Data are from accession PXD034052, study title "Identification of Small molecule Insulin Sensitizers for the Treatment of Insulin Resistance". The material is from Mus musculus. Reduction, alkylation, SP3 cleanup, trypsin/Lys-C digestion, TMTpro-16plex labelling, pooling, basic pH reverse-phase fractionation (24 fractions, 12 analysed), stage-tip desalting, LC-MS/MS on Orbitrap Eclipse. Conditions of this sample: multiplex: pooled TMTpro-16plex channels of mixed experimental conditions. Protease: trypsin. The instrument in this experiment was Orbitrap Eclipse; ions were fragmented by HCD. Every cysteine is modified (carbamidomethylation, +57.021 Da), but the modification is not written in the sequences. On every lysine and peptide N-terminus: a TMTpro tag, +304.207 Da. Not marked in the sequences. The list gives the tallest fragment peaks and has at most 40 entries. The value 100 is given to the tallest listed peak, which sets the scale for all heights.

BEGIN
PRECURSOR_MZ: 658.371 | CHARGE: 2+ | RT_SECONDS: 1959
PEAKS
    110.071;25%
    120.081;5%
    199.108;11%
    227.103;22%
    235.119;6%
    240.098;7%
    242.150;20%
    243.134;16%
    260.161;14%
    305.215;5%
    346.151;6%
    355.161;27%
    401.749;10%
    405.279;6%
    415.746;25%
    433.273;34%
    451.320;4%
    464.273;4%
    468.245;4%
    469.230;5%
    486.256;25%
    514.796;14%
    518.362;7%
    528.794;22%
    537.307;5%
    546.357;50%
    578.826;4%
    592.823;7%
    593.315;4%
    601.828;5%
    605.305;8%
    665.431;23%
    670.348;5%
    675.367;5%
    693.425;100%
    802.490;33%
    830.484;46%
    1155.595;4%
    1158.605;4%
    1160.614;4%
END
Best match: QLFHPEQL
Chance of being right: 99%
Mods: only the fixed ones; Molecular formula: C55[13C]7H95N13[15N]2O16; Calculated mass: 1314.7257 Da; Backbone bonds with an ion: 7 of 7; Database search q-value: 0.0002; Peptide ends: one end was not made by the enzyme; Order taken from the database: none
Assignments: 693.43 b3; 546.36 b2; 830.48 b4; 433.27 b1; 802.49 a4; 355.16 int(PEQ); 110.07 imm. H; 415.75 b4++; 486.26 y4; 665.43 a3; 528.79 b6++; 227.10 int(PE); 242.15 y2-H2O; 243.13 y2-NH3; 260.16 y2; 199.11 int(PE-CO); 605.31 y5-H2O; 518.36 a2; 592.82 b7++; 235.12 int(HP); 405.28 a1; 120.08 imm. F; 469.23 y4-NH3; 305.22 intact tag; 464.27 b5++; 468.25 y4-H2O